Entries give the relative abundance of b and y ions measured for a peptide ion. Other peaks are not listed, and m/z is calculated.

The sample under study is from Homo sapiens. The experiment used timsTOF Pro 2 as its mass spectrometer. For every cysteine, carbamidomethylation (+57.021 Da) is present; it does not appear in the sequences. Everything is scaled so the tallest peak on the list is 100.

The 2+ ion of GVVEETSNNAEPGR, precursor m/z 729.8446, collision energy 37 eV
(329.1932,66)(y3) (385.2082,49)(b4) (458.2358,26)(y4) (514.2507,38)(b5) (529.2729,60)(y5) (615.2985,55)(b6)
(643.3158,8)(y6) (702.3304,14)(b7) (757.3588,100)(y7) (816.3734,46)(b8) (844.3907,40)(y8) (930.4163,36)(b9)
(945.4385,79)(y9) (1001.4534,51)(b10) (1074.4811,47)(y10) (1203.5237,23)(y11) (1302.5920,26)(y12)

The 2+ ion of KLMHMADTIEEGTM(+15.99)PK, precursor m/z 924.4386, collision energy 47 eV
(244.1656,77)(y2) (373.2268,59)(b3) (391.2010,76)(y3) (510.2857,70)(b4) (549.2701,46)(y5) (641.3262,100)(b5)
(678.3127,96)(y6) (807.3553,45)(y7) (827.3903,56)(b7) (928.4379,88)(b8) (1021.4871,43)(y9) (1136.5140,86)(y10)
(1170.5646,48)(b10) (1207.5511,64)(y11) (1299.6072,35)(b11) (1338.5916,53)(y12) (1604.7117,47)(b14) (1606.6910,63)(y14)

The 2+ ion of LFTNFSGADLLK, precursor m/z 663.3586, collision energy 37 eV
(260.1969,44)(y2) (261.1598,12)(b2) (362.2074,65)(b3) (373.2809,43)(y3) (476.2504,28)(b4) (488.3079,22)(y4)
(559.3450,40)(y5) (616.3665,56)(y6) (623.3188,62)(b5) (703.3985,100)(y7) (850.4669,72)(y8) (964.5098,6)(y9)
(1065.5575,54)(y10) (1066.5204,25)(b10) (1212.6259,28)(y11)

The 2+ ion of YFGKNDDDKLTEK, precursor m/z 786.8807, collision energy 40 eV
(276.1554,100)(y2) (377.2031,86)(y3) (490.2871,57)(y4) (610.2984,26)(b5) (618.3821,72)(y5) (733.4091,28)(y6)
(840.3522,58)(b7) (955.3792,70)(b8) (963.4630,54)(y8) (1077.5059,46)(y9) (1196.5582,76)(b10) (1262.6223,60)(y11)
(1297.6060,81)(b11)

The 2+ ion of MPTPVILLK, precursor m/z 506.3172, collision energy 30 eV
(260.1969,49)(y2) (330.1482,83)(b3) (373.2809,37)(y3) (486.3650,55)(y4) (526.2694,46)(b5) (585.4334,34)(y5)
(639.3535,66)(b6) (682.4861,100)(y6) (752.4375,44)(b7) (783.5339,40)(y7) (880.5866,64)(y8)

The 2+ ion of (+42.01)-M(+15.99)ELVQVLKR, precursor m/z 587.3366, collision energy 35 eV
(303.2139,24)(y2) (319.0958,51)(b2) (416.2980,21)(y3) (432.1799,12)(b3) (515.3664,34)(y4) (531.2483,40)(b4)
(643.4250,48)(y5) (659.3069,19)(b5) (742.4934,100)(y6) (758.3753,16)(b6) (855.5775,28)(y7) (984.6201,69)(y8)
(999.5543,3)(b8)